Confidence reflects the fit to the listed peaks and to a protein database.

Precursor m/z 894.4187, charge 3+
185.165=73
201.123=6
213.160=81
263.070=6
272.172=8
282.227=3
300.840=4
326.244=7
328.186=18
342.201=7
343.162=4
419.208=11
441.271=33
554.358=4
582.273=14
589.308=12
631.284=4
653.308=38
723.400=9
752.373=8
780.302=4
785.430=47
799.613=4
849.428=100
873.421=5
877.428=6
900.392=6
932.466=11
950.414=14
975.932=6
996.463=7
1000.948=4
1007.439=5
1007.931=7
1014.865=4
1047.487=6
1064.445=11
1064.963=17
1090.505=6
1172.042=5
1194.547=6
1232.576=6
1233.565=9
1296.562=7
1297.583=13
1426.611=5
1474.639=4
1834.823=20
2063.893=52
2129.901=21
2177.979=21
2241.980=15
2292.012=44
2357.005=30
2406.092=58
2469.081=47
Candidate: IVLDINDTEDKEGGADM[Oxidation]PVAYM[Oxidation]PR
Certainty: 0.99
Lower-ranked matches: none
Formula: C113H181N29O42S2; Error: -0.7 ppm; Explained intensity: 70%; Backbone bonds with an ion: 13 of 23; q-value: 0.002; Source protein: Exosome complex component Rrp41 (ecx1, A0A060HEZ9); Order not shown by the fragments: I1-V2, D7-E12, G13-D16, P23-R24
Fragment ions: 185.17 = a2, 213.16 = b2, 263.07 = internal-DM[Oxidation], 272.17 = y2, 326.24 = b3, 328.19 = internal-VLD, 342.20 = internal-LDI, 343.16 = internal-DIN, 419.21 = y3, 441.27 = b4, 554.36 = b5, 582.27 = y4, 589.31 = y5-CH4SO, 653.31 = y5, 752.37 = y6, 785.43 = y7-CH4SO, 849.43 = y7, 932.47 = y8-CH4SO, 996.46 = y8, 1007.44 = y18++, 1047.49 = y9-CH4SO, 1064.45 = y19++, 1232.58 = y12-CH4SO, 1296.56 = y12, 1834.82 = y17-CH4SO, 2063.89 = y19-CH4SO, 2292.01 = y21-CH4SO, 2469.08 = y22

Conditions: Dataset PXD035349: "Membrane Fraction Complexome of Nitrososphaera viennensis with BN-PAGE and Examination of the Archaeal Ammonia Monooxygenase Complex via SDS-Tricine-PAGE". Sampled organism(s): Nitrososphaera viennensis EN76. The sample: strain: EN76; material: membrane fraction; medium: freshwater medium with ammonium chloride and pyruvate; setting: continuous bioreactor culture; extract: n-dodecyl-beta-D-maltoside solubilised membrane proteins, gel bands. The protease here was trypsin. The instrument used was Q Exactive HF. Fragments with a clear isotope pattern were recalculated as singly charged ions.